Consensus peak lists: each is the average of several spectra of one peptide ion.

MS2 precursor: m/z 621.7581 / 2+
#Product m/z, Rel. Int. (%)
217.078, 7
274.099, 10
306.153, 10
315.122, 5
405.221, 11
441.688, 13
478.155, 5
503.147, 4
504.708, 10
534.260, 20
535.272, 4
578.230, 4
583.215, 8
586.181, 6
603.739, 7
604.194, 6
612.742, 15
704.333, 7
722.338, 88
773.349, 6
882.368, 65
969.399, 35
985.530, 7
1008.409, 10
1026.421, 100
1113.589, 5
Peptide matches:
  SEGSC[Carbamidomethyl]TSEVMR | 99%
Calculated monoisotopic mass: 1241.5016 Da | Backbone bonds with an ion: 8 of 10 | Residues whose order the peaks leave open: T6-S7, M10-R11
Assignments: 217.078 [b2] | 274.099 [b3] | 306.153 [y2] | 405.221 [y3] | 441.688 [y7++] | 478.155 [C[Carbamidomethyl]TSE internal] | 503.147 [b5-H2O] | 504.708 [y9-H2O++] | 534.260 [y4] | 535.272 [y4 isotope] | 578.230 [y10++] | 604.194 [b6-H2O] | 612.742 [parent-H2O++] | 704.333 [y6-H2O] | 722.338 [y6] | 882.368 [y7] | 969.399 [y8] | 1008.409 [y9-H2O] | 1026.421 [y9]

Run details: The origin of the sample is Zea mays. Fragmentation = CID.